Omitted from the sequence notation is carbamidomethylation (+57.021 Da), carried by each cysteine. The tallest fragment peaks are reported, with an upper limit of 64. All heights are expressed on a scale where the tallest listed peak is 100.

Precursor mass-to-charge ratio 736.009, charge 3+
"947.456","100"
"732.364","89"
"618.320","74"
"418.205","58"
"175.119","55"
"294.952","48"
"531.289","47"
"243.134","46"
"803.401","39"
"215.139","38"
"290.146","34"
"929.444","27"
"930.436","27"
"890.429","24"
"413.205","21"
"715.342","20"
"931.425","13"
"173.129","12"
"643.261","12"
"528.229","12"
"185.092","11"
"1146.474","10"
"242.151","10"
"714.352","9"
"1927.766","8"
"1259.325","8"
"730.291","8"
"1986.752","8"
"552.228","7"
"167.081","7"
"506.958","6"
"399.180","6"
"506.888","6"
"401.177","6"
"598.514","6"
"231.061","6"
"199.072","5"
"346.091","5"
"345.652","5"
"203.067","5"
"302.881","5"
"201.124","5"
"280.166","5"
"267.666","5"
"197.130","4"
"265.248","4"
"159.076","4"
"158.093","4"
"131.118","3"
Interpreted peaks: 947.46 = y9+, 732.36 = y6+, 618.32 = y5+, 418.21 = y3+, 175.12 = y1+, 531.29 = y4+, 243.13 = b2+, 803.40 = y7+, 215.14 = a2+, 290.15 = y2+, 929.44 = y9-H2O+, 930.44 = y9-NH3+, 890.43 = y8+, 413.21 = internal PSLD, 715.34 = y6-NH3+, 173.13 = internal SL-CO, 643.26 = internal PSLDDD, 528.23 = internal PSLDD, 185.09 = internal SP, 1146.47 = b11+, 242.15 = internal LQ, 714.35 = y6-H2O+, 167.08 = internal SP-H2O, 401.18 = y3-NH3+, 231.06 = internal DD, 346.09 = internal DDD, 203.07 = internal DS, 201.12 = internal SL, 159.08 = internal SA, 158.09 = y1-NH3+
Rank 1: LQ(deam)SSPSLDDDSLGSANSLQDR (0.99)
Chemical formula: C88H144N26O40 | Bond coverage: 11 of 20 | Source protein: pre-mRNA splicing regulator USH1G (USH1G, Q495M9) | Location: 346-366 | Precursor neutral mass: 2205.005 Da | Order taken from the database: L1-Q2, S3-S11

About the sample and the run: The sample comes from Homo sapiens. For digestion, trypsin was used. MS2 fragmentation method: HCD.